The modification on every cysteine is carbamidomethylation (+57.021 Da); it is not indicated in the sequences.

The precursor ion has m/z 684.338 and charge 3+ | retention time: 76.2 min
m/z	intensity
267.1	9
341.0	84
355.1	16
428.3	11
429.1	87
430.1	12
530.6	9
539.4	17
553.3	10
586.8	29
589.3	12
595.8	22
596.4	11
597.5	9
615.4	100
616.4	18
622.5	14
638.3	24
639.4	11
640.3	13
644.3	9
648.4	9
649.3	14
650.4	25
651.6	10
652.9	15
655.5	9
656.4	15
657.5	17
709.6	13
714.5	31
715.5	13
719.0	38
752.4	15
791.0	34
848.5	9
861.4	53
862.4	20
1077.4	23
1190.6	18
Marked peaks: y5 615.4 | y7 861.4 | b12++ 719.0 | y6 714.5 | b10-H2O++ 586.8 | y11++ 650.4 | b9 1077.4 | b10++ 595.8 | y7 isotope 862.4 | y5 isotope 616.4 | b10 1190.6 | b9++ 539.4 | b6 752.4 | y6 isotope 715.5 | b5 589.3
Leading candidate: (ac)-SNSEEYPDILFVPTLER
Posterior probability: 35%

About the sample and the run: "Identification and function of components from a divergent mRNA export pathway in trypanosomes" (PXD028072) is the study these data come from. Taxonomy: Trypanosoma cruzi Dm28c. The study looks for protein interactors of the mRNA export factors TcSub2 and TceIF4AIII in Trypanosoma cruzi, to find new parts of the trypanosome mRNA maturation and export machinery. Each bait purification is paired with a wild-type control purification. Sample conditions: strain: Dm28c; genotype: wild type. The digestion used trypsin. Analysis was carried out on LTQ Orbitrap XL ETD. Fragment tolerance: 0.5 m/z.